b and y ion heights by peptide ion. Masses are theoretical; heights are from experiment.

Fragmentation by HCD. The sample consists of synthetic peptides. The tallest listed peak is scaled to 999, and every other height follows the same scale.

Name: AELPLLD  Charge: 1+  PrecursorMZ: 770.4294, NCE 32
201.087 270 b2
247.129 230 y2
314.171 180 b3
360.213 70 y3
411.224 230 b4
457.266 999 y4
524.308 240 b5
570.350 120 y5
637.392 60 b6

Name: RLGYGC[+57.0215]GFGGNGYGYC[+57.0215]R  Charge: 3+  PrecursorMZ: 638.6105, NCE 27
175.119 200 y1
335.150 130 y2
359.652 60 y5++
382.679 40 b7++
456.213 50 b8++
484.724 40 b9++
490.277 70 b4
498.213 110 y3
547.299 90 b5
555.234 999 y4
570.256 30 b11++
598.767 250 b12++
707.329 200 b6
718.298 220 y5
764.351 609 b7
775.319 380 y6
889.362 150 y7
911.419 300 b8
946.384 120 y8
968.441 140 b9
1003.405 400 y9
1025.462 130 b10
1139.505 40 b11
1196.527 90 b12
1207.495 30 y11

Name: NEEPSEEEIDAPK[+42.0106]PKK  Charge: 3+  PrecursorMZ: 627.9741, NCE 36
147.113 100 y1
244.093 609 b2
275.208 70 y2
320.213 140 y5++
355.732 110 y6++
372.261 999 y3
373.135 320 b3
413.245 20 y7++
469.787 20 y8++
534.308 10 y9++
542.366 110 y4
598.830 30 y10++
639.419 819 y5
663.351 60 y11++
706.867 120 y12++
710.456 639 y6
755.393 460 y13++
815.305 30 b7
825.483 819 y7
938.567 370 y8
944.348 30 b8
1067.609 300 y9
1196.652 210 y10
1325.695 110 y11
1412.727 140 y12

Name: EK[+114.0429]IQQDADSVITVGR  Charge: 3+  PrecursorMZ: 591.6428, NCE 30
175.119 30 y1
232.140 60 y2
273.174 40 y5++
331.209 130 y3
372.188 50 b2
428.712 50 b6++
432.257 579 y4
464.230 20 b7++
485.272 60 b3
521.744 20 b8++
545.341 999 y5
565.260 50 b9++
613.330 50 b4
644.409 160 y6
731.441 240 y7
741.389 30 b5
846.468 270 y8
856.416 70 b6
917.505 60 y9
927.453 30 b7
1032.532 40 y10
1042.480 30 b8
1129.512 50 b9
1228.580 30 b10

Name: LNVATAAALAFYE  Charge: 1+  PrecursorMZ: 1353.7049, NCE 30
228.134 140 b2
311.124 100 y2
327.203 490 b3
398.240 330 b4
499.287 340 b5
570.325 340 b6
641.362 380 b7
712.399 999 b8
825.483 320 b9
896.520 250 b10
1043.588 120 b11

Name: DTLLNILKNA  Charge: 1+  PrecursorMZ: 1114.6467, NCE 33
204.098 70 y2
217.082 140 b2
330.166 709 b3
332.193 430 y3
443.250 639 b4
445.277 320 y4
557.293 929 b5
558.361 80 y5
670.377 999 b6
672.404 180 y6
783.461 150 b7
1025.599 220 b9

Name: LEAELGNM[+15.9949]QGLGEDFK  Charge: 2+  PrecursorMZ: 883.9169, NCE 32
147.113 180 y1
243.134 999 b2
294.181 500 y2
314.171 629 b3
409.208 230 y3
443.214 300 b4
447.222 180 y8++
520.740 30 y9++
538.251 90 y4
556.298 20 b5
577.761 20 y10++
595.272 599 y5
662.814 60 y12++
708.356 140 y6
727.362 20 b7
765.378 500 y7
874.398 20 b8
893.436 120 y8
1040.472 100 y9
1154.515 90 y10
1211.536 450 y11
1324.620 160 y12
1453.663 40 y13
1524.700 40 y14